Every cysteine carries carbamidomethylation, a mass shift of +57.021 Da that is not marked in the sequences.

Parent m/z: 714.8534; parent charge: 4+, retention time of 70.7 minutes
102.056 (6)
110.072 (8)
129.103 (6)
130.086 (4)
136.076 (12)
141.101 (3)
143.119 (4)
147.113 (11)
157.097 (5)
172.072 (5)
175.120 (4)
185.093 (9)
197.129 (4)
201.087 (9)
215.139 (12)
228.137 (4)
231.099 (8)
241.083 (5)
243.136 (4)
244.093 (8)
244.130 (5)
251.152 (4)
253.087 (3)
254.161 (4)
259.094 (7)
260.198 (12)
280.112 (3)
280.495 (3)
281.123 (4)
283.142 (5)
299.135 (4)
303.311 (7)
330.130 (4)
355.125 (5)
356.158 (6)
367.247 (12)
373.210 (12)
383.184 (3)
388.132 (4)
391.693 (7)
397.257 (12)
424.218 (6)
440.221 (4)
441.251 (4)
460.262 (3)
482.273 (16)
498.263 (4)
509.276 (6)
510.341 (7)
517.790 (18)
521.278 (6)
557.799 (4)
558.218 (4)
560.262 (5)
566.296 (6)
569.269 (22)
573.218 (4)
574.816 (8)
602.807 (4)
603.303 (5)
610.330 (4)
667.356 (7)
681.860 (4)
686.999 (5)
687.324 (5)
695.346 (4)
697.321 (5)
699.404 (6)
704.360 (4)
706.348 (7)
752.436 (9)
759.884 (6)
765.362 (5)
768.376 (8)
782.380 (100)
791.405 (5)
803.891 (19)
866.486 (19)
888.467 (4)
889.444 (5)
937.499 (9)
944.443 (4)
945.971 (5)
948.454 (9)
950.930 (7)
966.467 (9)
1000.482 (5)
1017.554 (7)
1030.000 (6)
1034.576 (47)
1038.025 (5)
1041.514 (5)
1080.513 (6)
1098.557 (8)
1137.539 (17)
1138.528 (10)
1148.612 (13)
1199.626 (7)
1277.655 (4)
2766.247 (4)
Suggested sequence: RPIDQGDPSNGLAEEENPANNQLHLK
Probability correct: 99%
Modifications: none
Formula: C119H190N38O44
Monoisotopic mass: 2855.3798 Da
Mass error: +1.6 ppm
Matched intensity: 69%
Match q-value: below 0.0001
Interpreted peaks: E immonium at 102.056, H immonium at 110.072, y1-H2O at 129.103, y1-NH3 at 130.086, y1 at 147.113, internal PS-CO at 157.097, internal NG at 172.072, b3-H2O 2+ at 175.120, internal PS at 185.093, internal AE at 201.087, internal EE-CO at 231.099, internal EE-H2O at 241.083, internal DQ at 244.093, internal LH at 251.152, b2 at 254.161, internal EE at 259.094, y2 at 260.198, internal PSN-H2O at 281.123, internal NPA at 283.142, internal PSN at 299.135, internal AEE at 330.130, internal PSNG at 356.158, b3 at 367.247, b7-NH3 2+ at 383.184, b7 2+ at 391.693, y3 at 397.257, b8 2+ at 440.221, b4 at 482.273, y9-NH3 2+ at 509.276, y4 at 510.341, y9 2+ at 517.790, b11-H2O 2+ at 560.262, y10-NH3 2+ at 566.296, b11 2+ at 569.269, y10 2+ at 574.816, b5 at 610.330, b6 at 667.356, y12-NH3 2+ at 695.346, y6 at 752.436, b7-NH3 at 765.362, y13 2+ at 768.376, b7 at 782.380, y14 2+ at 803.891, y7 at 866.486, y17 2+ at 945.971, b9-H2O at 948.454, b9 at 966.467, y9-NH3 at 1017.554, y9 at 1034.576, y19 2+ at 1038.025, b10 at 1080.513, b11 at 1137.539, y10 at 1148.612, y11 at 1277.655

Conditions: The proteins were cleaved with trypsin. Ion dissociation was performed by HCD.